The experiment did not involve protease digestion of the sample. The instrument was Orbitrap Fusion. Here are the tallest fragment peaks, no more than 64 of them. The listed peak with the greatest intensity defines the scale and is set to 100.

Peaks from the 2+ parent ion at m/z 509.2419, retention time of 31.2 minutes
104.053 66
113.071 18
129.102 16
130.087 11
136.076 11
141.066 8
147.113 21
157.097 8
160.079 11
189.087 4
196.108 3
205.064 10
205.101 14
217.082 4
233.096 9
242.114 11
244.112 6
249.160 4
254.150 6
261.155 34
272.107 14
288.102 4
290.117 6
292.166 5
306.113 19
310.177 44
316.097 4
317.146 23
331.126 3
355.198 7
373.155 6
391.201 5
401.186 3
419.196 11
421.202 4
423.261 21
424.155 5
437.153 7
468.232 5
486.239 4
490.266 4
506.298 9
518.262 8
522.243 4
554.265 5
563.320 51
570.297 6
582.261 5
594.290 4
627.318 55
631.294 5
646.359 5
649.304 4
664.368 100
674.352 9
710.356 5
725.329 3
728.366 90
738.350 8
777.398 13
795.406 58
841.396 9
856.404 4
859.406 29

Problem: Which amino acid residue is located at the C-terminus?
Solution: K = lysine.

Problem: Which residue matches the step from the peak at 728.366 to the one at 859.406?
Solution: The peaks are 131.040 apart, matching methionine (M) with residue mass 131.040.

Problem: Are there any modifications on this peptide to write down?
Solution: Yes. The peptide carries the following: oxidation on M6.

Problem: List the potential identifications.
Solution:
1) GTMTGM(ox)LYK | 99%

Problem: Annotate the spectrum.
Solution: 104.053 (immonium M); 129.102 (y1-H2O); 130.087 (y1-NH3); 136.076 (immonium Y); 141.066 (b2-H2O); 147.113 (y1); 205.064 (GM(ox) internal); 205.101 (TM-CO internal); 233.096 (TM internal); 272.107 (b3-H2O); 288.102 (TGM(ox)-H2O internal); 290.117 (b3); 292.166 (y2-H2O); 306.113 (TGM(ox) internal); 310.177 (y2); 373.155 (b4-H2O); 419.196 (TGM(ox)L internal); 421.202 (y7-H2O²⁺); 423.261 (y3); 437.153 (MTGM(ox) internal); 506.298 (y4-CH4SO); 563.320 (y5-CH4SO); 570.297 (y4); 627.318 (y5); 664.368 (y6-CH4SO); 710.356 (y6-H2O); 728.366 (y6); 795.406 (y7-CH4SO); 841.396 (y7-H2O); 859.406 (y7)